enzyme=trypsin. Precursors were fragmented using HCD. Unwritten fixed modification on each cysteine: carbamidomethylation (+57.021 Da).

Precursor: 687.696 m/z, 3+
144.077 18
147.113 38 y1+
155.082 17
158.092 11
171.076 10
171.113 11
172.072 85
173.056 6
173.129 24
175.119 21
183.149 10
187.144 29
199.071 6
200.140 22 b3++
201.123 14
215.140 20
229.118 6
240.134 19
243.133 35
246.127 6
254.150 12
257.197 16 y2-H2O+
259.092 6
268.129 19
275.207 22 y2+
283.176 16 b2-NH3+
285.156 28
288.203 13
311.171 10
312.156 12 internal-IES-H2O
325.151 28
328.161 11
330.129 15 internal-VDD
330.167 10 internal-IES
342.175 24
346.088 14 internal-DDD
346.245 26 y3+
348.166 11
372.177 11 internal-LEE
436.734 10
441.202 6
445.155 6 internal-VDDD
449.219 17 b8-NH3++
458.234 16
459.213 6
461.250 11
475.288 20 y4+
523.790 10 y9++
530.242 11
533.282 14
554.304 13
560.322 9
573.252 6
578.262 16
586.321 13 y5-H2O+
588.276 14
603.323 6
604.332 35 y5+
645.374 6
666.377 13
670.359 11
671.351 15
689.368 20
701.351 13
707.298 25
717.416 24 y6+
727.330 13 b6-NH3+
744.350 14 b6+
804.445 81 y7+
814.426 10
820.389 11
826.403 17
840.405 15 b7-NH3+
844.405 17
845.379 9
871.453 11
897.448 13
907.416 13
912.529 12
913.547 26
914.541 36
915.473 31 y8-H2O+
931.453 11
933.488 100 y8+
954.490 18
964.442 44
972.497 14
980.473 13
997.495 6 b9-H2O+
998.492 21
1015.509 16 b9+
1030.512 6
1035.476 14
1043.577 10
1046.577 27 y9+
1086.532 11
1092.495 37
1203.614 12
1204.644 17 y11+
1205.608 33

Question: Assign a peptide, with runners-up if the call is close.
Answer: [+43.0058]-KKVDDDLGTIESLEEAKK
Match confidence: confident, 99%

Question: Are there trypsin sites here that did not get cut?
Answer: n = 3; after K1, K2 and K17.

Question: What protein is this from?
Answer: Myosin-10 (MYH10, P35580), residues 1378 to 1395.

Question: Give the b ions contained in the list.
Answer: b3, b6 and b9.

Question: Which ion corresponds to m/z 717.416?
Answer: That peak, m/z 717.416, is y6+: the last 6 residues (LEEAKK), charge 1+.